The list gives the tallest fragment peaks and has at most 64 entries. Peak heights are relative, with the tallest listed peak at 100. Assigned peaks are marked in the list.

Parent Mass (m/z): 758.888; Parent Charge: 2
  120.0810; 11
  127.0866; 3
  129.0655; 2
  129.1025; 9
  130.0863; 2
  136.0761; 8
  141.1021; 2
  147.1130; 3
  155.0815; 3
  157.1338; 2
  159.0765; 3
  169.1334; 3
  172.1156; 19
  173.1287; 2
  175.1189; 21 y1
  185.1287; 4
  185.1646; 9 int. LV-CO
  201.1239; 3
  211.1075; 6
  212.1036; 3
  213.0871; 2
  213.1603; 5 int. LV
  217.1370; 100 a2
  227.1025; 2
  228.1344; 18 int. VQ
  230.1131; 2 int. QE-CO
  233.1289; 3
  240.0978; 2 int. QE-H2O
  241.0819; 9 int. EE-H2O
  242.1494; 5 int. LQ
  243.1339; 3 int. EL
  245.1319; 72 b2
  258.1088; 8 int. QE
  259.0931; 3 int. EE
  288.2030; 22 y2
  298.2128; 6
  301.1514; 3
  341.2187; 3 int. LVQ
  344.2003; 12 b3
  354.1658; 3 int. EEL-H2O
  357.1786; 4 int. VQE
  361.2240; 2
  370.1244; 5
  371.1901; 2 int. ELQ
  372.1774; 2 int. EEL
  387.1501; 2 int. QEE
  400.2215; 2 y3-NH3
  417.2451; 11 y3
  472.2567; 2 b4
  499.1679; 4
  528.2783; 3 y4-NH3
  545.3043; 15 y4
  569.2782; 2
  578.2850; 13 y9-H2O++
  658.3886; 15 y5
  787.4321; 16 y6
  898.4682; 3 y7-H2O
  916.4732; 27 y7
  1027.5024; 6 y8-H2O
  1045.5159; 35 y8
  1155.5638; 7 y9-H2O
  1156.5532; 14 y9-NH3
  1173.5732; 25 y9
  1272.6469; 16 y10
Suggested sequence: MLVQEEELQEIR
Confidence in the match: near certain
Other candidates: -
Elemental formula: C64H109N17O23S
Calculated monoisotopic mass: 1515.7603 Da
Bond coverage: 10 of 11
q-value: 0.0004
Residues whose order the peaks leave open: M1-L2

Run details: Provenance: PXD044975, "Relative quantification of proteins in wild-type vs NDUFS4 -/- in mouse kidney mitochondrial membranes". Taxonomy: Mus musculus. Experimental condition: material: kidney mitochondrial membranes; genotype: Ndufs4 knockout (-/-); health: Leigh syndrome model; time: age 4-5 weeks. Proteins were cut into peptides with trypsin. Instrument = Q Exactive HF; fragmentation = HCD.